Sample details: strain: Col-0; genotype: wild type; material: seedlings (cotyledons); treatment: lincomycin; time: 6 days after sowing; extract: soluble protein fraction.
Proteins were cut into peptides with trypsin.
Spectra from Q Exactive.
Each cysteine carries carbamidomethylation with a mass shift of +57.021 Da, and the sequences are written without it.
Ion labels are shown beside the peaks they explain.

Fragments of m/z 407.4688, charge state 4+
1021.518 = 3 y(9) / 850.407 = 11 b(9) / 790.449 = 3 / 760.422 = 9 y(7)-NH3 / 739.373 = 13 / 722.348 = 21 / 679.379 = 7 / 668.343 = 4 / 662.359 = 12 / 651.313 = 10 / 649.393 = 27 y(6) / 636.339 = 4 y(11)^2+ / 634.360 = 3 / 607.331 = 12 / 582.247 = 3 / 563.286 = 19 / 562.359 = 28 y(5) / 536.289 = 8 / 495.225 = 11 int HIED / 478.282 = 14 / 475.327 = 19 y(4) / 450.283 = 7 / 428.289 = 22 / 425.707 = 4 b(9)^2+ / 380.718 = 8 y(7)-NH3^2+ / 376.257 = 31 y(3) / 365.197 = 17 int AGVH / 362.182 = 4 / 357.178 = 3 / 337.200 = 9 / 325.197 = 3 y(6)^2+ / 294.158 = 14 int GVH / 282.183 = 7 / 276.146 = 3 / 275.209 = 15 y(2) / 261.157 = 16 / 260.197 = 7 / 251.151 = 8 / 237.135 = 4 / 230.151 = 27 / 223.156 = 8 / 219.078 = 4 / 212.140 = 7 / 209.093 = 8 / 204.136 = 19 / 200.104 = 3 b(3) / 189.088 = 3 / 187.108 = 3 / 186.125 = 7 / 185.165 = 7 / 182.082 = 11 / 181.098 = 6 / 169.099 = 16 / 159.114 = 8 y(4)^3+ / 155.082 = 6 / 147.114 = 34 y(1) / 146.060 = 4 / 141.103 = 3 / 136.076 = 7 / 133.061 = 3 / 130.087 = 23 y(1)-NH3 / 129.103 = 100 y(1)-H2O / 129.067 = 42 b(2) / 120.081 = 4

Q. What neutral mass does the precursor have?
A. Using (m/z − 1.00728) × 4, the mass is 1625.846 Da.

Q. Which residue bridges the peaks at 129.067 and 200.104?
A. Peak-to-peak difference 71.037; matches alanine (A), residue mass 71.037.

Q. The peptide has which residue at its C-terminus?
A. K (lysine).

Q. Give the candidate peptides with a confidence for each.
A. GAAGVHIEDQSSVTKK, probability 99%

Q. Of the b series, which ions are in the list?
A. b2, b3 and b9.

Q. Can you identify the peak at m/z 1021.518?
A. What appears at m/z 1021.518 is y(9), namely the last 9 residues (EDQSSVTKK), charge 1+.